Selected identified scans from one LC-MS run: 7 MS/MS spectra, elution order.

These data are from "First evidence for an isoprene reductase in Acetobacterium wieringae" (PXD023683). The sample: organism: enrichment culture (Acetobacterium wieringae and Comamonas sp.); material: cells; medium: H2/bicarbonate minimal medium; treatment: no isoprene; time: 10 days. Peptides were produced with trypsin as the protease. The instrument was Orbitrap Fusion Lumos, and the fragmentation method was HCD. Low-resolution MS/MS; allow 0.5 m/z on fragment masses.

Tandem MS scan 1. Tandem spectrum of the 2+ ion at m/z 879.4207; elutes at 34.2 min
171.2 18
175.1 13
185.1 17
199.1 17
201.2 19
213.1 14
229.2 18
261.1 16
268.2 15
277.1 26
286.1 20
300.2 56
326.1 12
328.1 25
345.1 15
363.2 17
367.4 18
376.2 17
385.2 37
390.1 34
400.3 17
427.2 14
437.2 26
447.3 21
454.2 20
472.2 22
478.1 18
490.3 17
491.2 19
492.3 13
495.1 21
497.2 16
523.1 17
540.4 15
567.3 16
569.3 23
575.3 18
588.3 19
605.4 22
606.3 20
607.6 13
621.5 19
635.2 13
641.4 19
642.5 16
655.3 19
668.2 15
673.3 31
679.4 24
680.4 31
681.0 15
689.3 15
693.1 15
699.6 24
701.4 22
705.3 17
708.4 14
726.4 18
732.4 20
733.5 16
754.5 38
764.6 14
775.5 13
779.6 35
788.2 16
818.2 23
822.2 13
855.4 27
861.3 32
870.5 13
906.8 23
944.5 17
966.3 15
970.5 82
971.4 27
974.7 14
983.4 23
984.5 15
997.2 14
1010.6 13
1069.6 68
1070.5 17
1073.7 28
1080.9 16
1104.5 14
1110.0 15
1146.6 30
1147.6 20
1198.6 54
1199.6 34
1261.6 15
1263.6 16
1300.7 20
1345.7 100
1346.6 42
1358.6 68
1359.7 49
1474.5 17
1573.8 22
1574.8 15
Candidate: LADIFEVDEADEHVR 99%
PTMs: none
Formula: C76H116N20O28
Calculated monoisotopic mass: 1756.8268 Da
What each peak is: y1 +R = 175.1 | y4 +EHV = 540.4 | y5 +D = 655.3 | y6 +A = 726.4 | y7 +E = 855.4 | y8 +D = 970.5 | y9 +V = 1069.6 | y10 +E = 1198.6 | y11 +F = 1345.7 | y11 2+ = 673.3 | y13 +DI = 1573.8 | b2 +LA = 185.1 | b3 +D = 300.2 | b6 +IFE = 689.3 | y6-H2O = 708.4 | precursor-H2O 2+ = 870.5 | y8 isotope = 971.4 | y9 isotope = 1070.5 | y10 isotope = 1199.6 | y11 isotope = 1346.6 | y13 isotope = 1574.8

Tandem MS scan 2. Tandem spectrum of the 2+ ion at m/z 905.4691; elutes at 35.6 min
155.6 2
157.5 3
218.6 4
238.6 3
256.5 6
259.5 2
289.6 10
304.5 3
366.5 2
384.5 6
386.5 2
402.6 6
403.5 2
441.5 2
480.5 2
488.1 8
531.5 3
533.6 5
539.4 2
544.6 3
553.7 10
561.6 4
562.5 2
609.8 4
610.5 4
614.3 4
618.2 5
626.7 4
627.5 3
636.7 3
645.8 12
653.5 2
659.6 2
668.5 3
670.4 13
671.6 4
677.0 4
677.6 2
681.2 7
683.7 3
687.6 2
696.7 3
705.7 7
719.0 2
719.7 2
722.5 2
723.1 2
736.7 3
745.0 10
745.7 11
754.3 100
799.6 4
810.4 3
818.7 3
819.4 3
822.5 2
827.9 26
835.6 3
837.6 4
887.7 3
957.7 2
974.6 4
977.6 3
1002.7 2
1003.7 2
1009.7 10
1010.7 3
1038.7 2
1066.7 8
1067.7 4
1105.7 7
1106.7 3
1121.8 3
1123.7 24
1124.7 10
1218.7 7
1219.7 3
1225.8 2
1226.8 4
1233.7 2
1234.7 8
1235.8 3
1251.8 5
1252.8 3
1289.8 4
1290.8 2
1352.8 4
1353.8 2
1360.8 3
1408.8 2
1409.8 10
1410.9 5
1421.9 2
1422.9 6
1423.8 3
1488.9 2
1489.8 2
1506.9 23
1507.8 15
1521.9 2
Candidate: GVFPGTQGGPLEHMIAAK 99%
PTMs: none
Formula: C81H128N22O23S
Calculated monoisotopic mass: 1808.9243 Da
What each peak is: y7 = 799.6 | y9 +PL = 1009.7 | y10 +G = 1066.7 | y11 +G = 1123.7 | y12 +Q = 1251.8 | y13 +T = 1352.8 | y13 2+ = 677.0 | y14 +G = 1409.8 | y15 +P = 1506.9 | y15 2+ = 754.3 | y16 2+ +F = 827.9 | b7 = 687.6 | b14 = 1408.8 | b15 +I = 1521.9 | y6-NH3 = 653.5 | y11-H2O = 1105.7 | y11-H2O 2+ = 553.7 | y12-H2O = 1233.7 | y12-NH3 = 1234.7 | y15-H2O = 1488.9 | y15-H2O 2+ = 745.0 | a6 = 531.5 | b7-NH3 or y6 = 670.4 | y9 isotope = 1010.7 | y10 isotope = 1067.7 | y11 isotope = 1124.7 | y12-NH3 isotope = 1235.8 | y12 isotope = 1252.8 | y13 isotope = 1353.8 | y14 isotope = 1410.9 | y15 isotope = 1507.8

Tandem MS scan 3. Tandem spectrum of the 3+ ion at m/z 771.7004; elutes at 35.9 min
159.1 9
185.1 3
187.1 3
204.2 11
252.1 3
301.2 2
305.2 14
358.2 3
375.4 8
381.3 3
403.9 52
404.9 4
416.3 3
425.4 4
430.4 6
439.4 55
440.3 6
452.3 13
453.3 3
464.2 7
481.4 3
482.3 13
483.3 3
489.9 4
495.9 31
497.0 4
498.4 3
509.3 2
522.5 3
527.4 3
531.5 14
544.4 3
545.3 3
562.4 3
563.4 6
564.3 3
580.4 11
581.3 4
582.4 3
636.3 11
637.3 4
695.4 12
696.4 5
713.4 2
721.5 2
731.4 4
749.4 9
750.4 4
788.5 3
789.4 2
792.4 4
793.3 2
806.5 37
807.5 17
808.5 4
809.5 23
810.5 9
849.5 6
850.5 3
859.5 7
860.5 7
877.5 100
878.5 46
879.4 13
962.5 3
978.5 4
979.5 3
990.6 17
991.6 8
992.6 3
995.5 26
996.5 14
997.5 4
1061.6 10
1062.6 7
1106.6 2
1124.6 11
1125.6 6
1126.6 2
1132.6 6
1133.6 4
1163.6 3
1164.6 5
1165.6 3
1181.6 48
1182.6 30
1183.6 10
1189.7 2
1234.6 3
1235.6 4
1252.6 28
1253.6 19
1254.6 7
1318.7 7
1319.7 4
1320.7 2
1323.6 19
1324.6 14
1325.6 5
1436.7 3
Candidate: HNETPGLGALAAGEWNDQFTGK 99%
PTMs: none
Formula: C101H149N29O34
Calculated monoisotopic mass: 2312.0822 Da
What each peak is: y2 +GK = 204.2 | y3 +T = 305.2 | y4 +F = 452.3 | y5 +Q = 580.4 | y6 +D = 695.4 | y7 +N = 809.5 | y8 +W = 995.5 | y9 +E = 1124.6 | y10 +G = 1181.6 | y11 +A = 1252.6 | y12 +A = 1323.6 | y13 +L = 1436.7 | b2 +HN = 252.1 | b3 +E = 381.3 | b4 +T = 482.3 | b6 +PG = 636.3 | b7 +L = 749.4 | b8 +G = 806.5 | b8 2+ = 403.9 | b9 +A = 877.5 | b9 2+ = 439.4 | b10 +L = 990.6 | b10 2+ = 495.9 | b11 +A = 1061.6 | b11 2+ = 531.5 | b12 +A = 1132.6 | b13 +G = 1189.7 | b14 +E = 1318.7 | y7-NH3 = 792.4 | y8-NH3 = 978.5 | y9-H2O = 1106.6 | y10-H2O = 1163.6 | y10-NH3 = 1164.6 | y11-H2O = 1234.6 | b7-H2O = 731.4 | b8-H2O = 788.5 | b9-NH3 = 860.5 | a7 = 721.5 | a9 = 849.5 | imm. W = 159.1 | y4 isotope = 453.3 | b4 isotope = 483.3 | y5 isotope = 581.3 | b6 isotope = 637.3 | y6 isotope = 696.4 | b7 isotope = 750.4 | y7-NH3 isotope = 793.3 | b8 isotope = 807.5 | y7 isotope = 810.5 | b9 isotope = 878.5 | y8-NH3 isotope = 979.5 | b10 isotope = 991.6 | y8 isotope = 996.5 | b11 isotope = 1062.6 | y9 isotope = 1125.6 | b12 isotope = 1133.6 | y10-NH3 isotope = 1165.6 | y10 isotope = 1182.6 | y11 isotope = 1253.6 | b14 isotope = 1319.7 | y12 isotope = 1324.6

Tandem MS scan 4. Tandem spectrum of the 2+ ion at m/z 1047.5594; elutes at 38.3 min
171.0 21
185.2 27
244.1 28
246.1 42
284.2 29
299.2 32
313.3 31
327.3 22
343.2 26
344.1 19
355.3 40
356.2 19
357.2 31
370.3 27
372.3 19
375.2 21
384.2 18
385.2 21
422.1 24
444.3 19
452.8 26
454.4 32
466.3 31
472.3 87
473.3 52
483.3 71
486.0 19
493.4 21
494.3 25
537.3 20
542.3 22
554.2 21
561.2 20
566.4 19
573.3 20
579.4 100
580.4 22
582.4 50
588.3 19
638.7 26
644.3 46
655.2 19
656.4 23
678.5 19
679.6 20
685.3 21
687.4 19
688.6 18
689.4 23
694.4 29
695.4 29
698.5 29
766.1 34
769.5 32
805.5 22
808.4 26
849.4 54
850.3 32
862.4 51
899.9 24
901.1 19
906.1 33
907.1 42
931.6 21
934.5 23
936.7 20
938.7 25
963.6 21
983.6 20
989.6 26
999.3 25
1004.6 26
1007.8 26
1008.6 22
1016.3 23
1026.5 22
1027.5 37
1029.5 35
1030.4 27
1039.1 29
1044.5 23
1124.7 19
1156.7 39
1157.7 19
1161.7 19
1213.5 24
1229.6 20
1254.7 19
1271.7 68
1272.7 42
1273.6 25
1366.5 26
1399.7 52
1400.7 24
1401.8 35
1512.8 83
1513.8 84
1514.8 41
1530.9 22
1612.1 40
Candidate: VAIAQVLKDEGYIDGFEVK 99%
PTMs: none
Formula: C96H152N22O30
Calculated monoisotopic mass: 2093.1045 Da
What each peak is: y2 +VK = 246.1 | y3 +E = 375.2 | y5 +GF = 579.4 | y6 +D = 694.4 | y9 +GYI = 1027.5 | y10 +E = 1156.7 | y11 +D = 1271.7 | y12 +K = 1399.7 | y13 +L = 1512.8 | y16 2+ +AQV = 906.1 | b2 +VA = 171.0 | b3 +I = 284.2 | b4 +A = 355.3 | b5 +Q = 483.3 | b6 +V = 582.4 | b7 +L = 695.4 | b9 +KD = 938.7 | b11 +EG = 1124.7 | b5-NH3 = 466.3 | b7-NH3 = 678.5 | b8-H2O = 805.5 | a4 = 327.3 | y5 isotope = 580.4 | y10 isotope = 1157.7 | y11 isotope = 1272.7 | y12 isotope = 1400.7 | y13 isotope = 1513.8

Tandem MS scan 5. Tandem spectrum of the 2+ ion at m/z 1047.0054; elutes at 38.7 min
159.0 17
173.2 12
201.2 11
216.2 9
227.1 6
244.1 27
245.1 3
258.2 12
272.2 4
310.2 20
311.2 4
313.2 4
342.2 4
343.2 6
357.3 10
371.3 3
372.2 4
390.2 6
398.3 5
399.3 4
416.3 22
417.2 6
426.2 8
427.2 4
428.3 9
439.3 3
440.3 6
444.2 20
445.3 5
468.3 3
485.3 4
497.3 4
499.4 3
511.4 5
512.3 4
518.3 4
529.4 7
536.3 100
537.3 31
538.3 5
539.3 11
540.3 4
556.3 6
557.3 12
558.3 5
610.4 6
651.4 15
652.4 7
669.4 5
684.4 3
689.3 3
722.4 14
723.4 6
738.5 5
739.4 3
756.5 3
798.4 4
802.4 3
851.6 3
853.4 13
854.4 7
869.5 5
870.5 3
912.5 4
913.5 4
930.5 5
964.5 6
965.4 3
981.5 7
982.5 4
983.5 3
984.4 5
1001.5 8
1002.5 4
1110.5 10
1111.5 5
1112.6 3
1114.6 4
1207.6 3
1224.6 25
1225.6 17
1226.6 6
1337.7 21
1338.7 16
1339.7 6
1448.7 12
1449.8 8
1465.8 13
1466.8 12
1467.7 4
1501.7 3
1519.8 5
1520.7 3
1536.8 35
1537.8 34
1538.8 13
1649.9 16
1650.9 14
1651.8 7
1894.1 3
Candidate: TVGWIAQLNEQMADPEYK 99%
PTMs: none
Formula: C93H141N23O30S
Calculated monoisotopic mass: 2091.9935 Da
What each peak is: y2 +YK = 310.2 | y3 +E = 439.3 | y4 +P = 536.3 | y5 +D = 651.4 | y6 +A = 722.4 | y7 +M = 853.4 | y8 +Q = 981.5 | y9 +E = 1110.5 | y10 +N = 1224.6 | y11 +L = 1337.7 | y11 2+ = 669.4 | y12 +Q = 1465.8 | y13 +A = 1536.8 | y14 +I = 1649.9 | b2 +TV = 201.2 | b3 +G = 258.2 | b4 +W = 444.2 | b5 +I = 557.3 | b7 +AQ = 756.5 | b8 +L = 869.5 | b9 +N = 983.5 | y4-H2O = 518.3 | y8-NH3 = 964.5 | y10-NH3 = 1207.6 | y12-NH3 = 1448.7 | y13-NH3 = 1519.8 | b4-H2O = 426.2 | b5-H2O = 539.3 | b6-H2O = 610.4 | b7-H2O = 738.5 | b8-H2O = 851.6 | a2 = 173.2 | a4 = 416.3 | a5 = 529.4 | imm. W = 159.0 | b4 isotope = 445.3 | y4 isotope = 537.3 | b5 isotope = 558.3 | y5 isotope = 652.4 | y6 isotope = 723.4 | y7 isotope = 854.4 | b8 isotope = 870.5 | y8-NH3 isotope = 965.4 | y8 isotope = 982.5 | y9 isotope = 1111.5 | y10 isotope = 1225.6 | y11 isotope = 1338.7 | y12-NH3 isotope = 1449.8 | y12 isotope = 1466.8 | y13-NH3 isotope = 1520.7 | y13 isotope = 1537.8 | y14 isotope = 1650.9

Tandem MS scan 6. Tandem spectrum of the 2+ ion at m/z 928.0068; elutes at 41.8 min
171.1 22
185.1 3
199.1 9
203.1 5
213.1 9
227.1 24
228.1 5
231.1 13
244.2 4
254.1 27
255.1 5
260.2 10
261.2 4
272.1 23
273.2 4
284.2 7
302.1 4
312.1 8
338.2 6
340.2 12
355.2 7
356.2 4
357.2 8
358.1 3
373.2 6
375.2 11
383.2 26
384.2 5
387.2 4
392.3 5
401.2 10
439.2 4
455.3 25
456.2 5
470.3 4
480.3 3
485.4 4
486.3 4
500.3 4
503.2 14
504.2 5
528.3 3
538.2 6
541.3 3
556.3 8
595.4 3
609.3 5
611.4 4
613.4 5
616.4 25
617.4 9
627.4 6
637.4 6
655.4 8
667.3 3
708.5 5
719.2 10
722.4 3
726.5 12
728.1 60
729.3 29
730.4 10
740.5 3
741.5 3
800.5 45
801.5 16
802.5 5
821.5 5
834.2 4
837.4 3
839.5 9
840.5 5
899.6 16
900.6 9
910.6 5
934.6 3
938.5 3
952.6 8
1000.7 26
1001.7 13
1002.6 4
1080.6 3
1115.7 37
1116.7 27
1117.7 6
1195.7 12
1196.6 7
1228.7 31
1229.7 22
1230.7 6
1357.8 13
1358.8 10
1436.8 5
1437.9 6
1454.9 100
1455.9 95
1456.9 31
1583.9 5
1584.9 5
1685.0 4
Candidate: VATEPELDTVALLQDLK 99%
PTMs: none
Formula: C82H139N19O29
Calculated monoisotopic mass: 1853.9986 Da
What each peak is: y2 +LK = 260.2 | y3 +D = 375.2 | y4 +Q = 503.2 | y5 +L = 616.4 | y7 +AL = 800.5 | y8 +V = 899.6 | y9 +T = 1000.7 | y10 +D = 1115.7 | y11 +L = 1228.7 | y12 +E = 1357.8 | y13 +P = 1454.9 | y13 2+ = 728.1 | y14 +E = 1583.9 | y15 +T = 1685.0 | b2 +VA = 171.1 | b3 +T = 272.1 | b4 +E = 401.2 | b6 +PE = 627.4 | b7 +L = 740.5 | y3-H2O = 357.2 | y4-H2O = 485.4 | y4-NH3 = 486.3 | y13-H2O = 1436.8 | y13-NH3 = 1437.9 | y13-H2O 2+ = 719.2 | b3-H2O = 254.1 | b4-H2O = 383.2 | b5-H2O = 480.3 | b6-H2O = 609.3 | b7-H2O = 722.4 | b8-H2O = 837.4 | b9-H2O = 938.5 | a3 = 244.2 | a4 = 373.2 | a5 = 470.3 | y4 isotope = 504.2 | y5 isotope = 617.4 | y7 isotope = 801.5 | y8 isotope = 900.6 | y9 isotope = 1001.7 | y10 isotope = 1116.7 | y11 isotope = 1229.7 | y12 isotope = 1358.8 | y13 isotope = 1455.9 | y14 isotope = 1584.9

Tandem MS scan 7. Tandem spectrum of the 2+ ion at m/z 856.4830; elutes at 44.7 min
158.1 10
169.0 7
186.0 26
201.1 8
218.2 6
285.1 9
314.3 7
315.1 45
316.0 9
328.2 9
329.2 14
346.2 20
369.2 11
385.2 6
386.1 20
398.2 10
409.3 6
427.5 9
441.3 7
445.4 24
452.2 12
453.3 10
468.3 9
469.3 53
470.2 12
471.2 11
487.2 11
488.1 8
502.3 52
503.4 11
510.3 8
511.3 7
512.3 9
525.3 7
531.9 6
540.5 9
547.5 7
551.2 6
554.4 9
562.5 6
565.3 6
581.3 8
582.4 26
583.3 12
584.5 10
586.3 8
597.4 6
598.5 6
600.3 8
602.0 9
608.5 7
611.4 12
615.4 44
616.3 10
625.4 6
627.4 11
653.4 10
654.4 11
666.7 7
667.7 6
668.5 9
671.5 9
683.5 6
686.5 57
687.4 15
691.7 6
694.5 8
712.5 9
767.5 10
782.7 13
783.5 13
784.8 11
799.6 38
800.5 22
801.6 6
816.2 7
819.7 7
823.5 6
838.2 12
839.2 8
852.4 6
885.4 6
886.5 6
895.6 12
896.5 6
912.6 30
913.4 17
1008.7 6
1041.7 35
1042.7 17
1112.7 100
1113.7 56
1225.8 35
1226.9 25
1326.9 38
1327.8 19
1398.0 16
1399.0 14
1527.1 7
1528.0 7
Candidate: NAEATIAELLALGVQAK 99%
PTMs: none
Formula: C75H130N20O25
Calculated monoisotopic mass: 1710.9516 Da
What each peak is: y2 +AK = 218.2 | y3 +Q = 346.2 | y4 +V = 445.4 | y5 +G = 502.3 | y6 +L = 615.4 | y7 +A = 686.5 | y8 +L = 799.6 | y9 +L = 912.6 | y10 +E = 1041.7 | y11 +A = 1112.7 | y12 +I = 1225.8 | y13 +T = 1326.9 | y14 +A = 1398.0 | y15 +E = 1527.1 | b2 +NA = 186.0 | b3 +E = 315.1 | b4 +A = 386.1 | b5 +T = 487.2 | b6 +I = 600.3 | b7 +A = 671.5 | y3-H2O = 328.2 | y3-NH3 = 329.2 | y6-H2O = 597.4 | y6-NH3 = 598.5 | y7-H2O = 668.5 | b2-NH3 = 169.0 | b4-NH3 = 369.2 | b5-H2O = 469.3 | b6-H2O = 582.4 | b7-H2O = 653.4 | b7-NH3 = 654.4 | b10-H2O = 1008.7 | a2 = 158.1 | a9 = 885.4 | y9-NH3 or b9-H2O = 895.6 | y5 isotope = 503.4 | y6 isotope = 616.3 | y7 isotope = 687.4 | y10 isotope = 1042.7 | y11 isotope = 1113.7 | y12 isotope = 1226.9 | y13 isotope = 1327.8 | y14 isotope = 1399.0 | y15 isotope = 1528.0